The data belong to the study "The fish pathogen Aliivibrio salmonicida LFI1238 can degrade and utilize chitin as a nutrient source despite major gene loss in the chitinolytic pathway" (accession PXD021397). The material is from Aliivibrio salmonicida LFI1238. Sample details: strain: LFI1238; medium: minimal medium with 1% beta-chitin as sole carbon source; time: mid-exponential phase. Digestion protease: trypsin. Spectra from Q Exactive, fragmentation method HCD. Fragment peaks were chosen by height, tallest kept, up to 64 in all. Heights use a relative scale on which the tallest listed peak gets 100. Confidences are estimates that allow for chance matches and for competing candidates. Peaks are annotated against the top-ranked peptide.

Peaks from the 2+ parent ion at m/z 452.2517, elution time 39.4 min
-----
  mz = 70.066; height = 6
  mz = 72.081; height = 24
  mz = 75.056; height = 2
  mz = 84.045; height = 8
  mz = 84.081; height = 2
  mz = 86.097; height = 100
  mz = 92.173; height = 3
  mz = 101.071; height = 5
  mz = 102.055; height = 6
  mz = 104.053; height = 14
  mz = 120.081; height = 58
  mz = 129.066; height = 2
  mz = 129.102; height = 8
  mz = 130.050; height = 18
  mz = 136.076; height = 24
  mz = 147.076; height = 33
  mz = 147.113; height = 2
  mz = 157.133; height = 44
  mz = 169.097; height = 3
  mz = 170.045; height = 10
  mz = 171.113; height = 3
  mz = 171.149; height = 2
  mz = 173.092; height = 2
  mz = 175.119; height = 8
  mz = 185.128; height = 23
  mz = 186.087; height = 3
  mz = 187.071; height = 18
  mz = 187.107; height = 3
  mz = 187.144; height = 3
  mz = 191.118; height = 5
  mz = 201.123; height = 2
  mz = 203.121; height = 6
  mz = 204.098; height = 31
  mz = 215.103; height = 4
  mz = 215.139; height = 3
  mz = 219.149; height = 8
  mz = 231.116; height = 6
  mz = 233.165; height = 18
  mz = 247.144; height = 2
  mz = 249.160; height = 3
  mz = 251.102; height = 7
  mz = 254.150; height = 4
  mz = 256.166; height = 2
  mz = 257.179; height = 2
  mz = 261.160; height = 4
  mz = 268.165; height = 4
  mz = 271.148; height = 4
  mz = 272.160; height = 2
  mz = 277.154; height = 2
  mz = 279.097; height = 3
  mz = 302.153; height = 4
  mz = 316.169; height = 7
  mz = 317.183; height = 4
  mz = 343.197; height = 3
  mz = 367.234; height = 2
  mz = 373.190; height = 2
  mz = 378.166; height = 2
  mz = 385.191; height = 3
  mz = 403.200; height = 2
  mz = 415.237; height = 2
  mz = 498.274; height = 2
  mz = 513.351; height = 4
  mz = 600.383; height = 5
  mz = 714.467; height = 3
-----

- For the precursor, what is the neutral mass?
  902.489 Da, found by subtracting 1.00728 from the m/z and multiplying the difference by 2.

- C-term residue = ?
  Glutamine (Q).

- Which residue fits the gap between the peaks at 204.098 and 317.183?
  A residue mass of 113.084, that of leucine or isoleucine (L/I), matches the observed gap of 113.085.

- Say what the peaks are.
  immonium V 72.081
immonium Q-NH3 84.045
immonium L/I 86.097
immonium Q 101.071
immonium M 104.053
y1-H2O 129.066
y1-NH3 130.050
y1 147.076
a2 157.133
internal-VA 171.113
internal-AT 173.092
b2 185.128
y2-H2O 186.087
y2-NH3 187.071
internal-TL-CO 187.144
internal-MV-CO 203.121
y2 204.098
internal-TL 215.139
internal-MV 231.116
internal-VAT-H2O 254.150
internal-VAT 272.160
internal-MVA 302.153
b3 316.169
y3 317.183
internal-ATLG 343.197
internal-MVAT 403.200
b4 415.237

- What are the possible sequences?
  * AIMVATLGQ [near certain]